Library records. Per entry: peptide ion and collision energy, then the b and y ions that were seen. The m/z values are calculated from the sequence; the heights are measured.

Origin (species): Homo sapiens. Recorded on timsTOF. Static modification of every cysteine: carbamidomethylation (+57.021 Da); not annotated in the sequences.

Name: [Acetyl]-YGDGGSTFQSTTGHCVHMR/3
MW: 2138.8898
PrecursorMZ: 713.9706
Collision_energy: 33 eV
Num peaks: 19
263.10 61 b2
378.13 61 b3
492.17 32 b5
542.29 23 y4
593.27 32 y10^2+
657.30 42 y11^2+
702.32 21 y5
730.83 37 y12^2+
781.35 34 y13^2+
824.87 36 y14^2+
853.38 62 y15^2+
881.89 60 y16^2+
896.40 34 y7
939.40 100 y17^2+
955.38 12 b9
967.92 44 y18^2+
997.45 49 y8
1098.49 20 y9
1185.53 24 y10

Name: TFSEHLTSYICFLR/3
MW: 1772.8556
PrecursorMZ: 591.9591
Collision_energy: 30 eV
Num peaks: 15
435.27 84 y3
595.30 100 y4
655.34 41 y10^2+
670.30 49 b11^2+
708.39 70 y5
715.34 19 b6
763.38 50 y12^2+
800.38 39 b13^2+
836.91 29 y13^2+
871.45 27 y6
903.42 28 b8
958.48 47 y7
1059.53 22 y8
1066.48 22 b9
1179.57 28 b10

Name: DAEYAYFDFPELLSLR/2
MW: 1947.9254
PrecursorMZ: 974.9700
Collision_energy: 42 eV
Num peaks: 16
288.20 46 y2
316.11 78 b3
375.24 58 y3
479.18 21 b4
488.32 47 y4
550.21 48 b5
601.40 100 y5
713.28 38 b6
827.50 32 y7
860.35 23 b7
974.57 29 y8
975.37 26 b8
1089.59 36 y9
1122.44 20 b9
1236.66 16 y10
1399.73 69 y11

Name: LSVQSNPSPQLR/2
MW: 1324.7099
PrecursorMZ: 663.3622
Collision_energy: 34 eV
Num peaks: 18
201.12 15 b2
416.26 13 y3
428.25 20 b4
513.31 10 y4
515.28 15 b5
600.35 16 y5
629.33 43 b6
697.40 100 y6
726.38 11 b7
811.44 20 y7
813.41 15 b8
898.47 52 y8
910.46 10 b9
1026.53 20 y9
1038.52 9 b10
1125.60 11 y10
1151.61 13 b11
1212.63 6 y11

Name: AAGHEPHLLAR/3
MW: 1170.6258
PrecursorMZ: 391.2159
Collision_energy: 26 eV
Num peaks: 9
337.16 49 b4
359.24 31 y3
466.20 39 b5
472.32 52 y4
486.77 69 y8^2+
550.80 56 y10^2+
609.38 54 y5
706.44 100 y6
835.48 44 y7

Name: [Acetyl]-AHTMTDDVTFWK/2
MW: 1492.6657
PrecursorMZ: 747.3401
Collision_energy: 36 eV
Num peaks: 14
251.11 57 b2
333.19 90 y2
352.16 89 b3
480.26 31 y3
483.20 41 b4
581.31 60 y4
680.38 100 y5
699.28 37 b6
795.40 58 y6
910.43 51 y7
1011.48 41 y8
1014.42 52 b9
1142.52 43 y9
1243.57 54 y10

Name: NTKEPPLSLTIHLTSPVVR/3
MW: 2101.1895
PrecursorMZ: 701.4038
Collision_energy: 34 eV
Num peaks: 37
334.17 59 b6^2+
344.19 49 b3
434.23 52 b8^2+
454.77 77 y8^2+
470.31 45 y4
473.24 51 b4
490.77 14 b9^2+
511.31 30 y9^2+
541.30 66 b10^2+
557.34 54 y5
561.84 66 y10^2+
570.29 25 b5
618.38 25 y11^2+
658.39 38 y6
661.89 68 y12^2+
666.37 40 b12^2+
667.34 35 b6
718.44 41 y13^2+
722.91 19 b13^2+
766.96 52 y14^2+
771.47 24 y7
773.44 36 b14^2+
780.43 55 b7
815.49 100 y15^2+
816.95 36 b15^2+
867.46 40 b8
880.01 76 y16^2+
908.53 27 y8
944.06 34 y17^2+
964.55 34 b18^2+
980.54 18 b9
1021.62 15 y9
1081.59 25 b10
1122.66 45 y10
1194.67 18 b11
1322.78 14 y12
1435.86 29 y13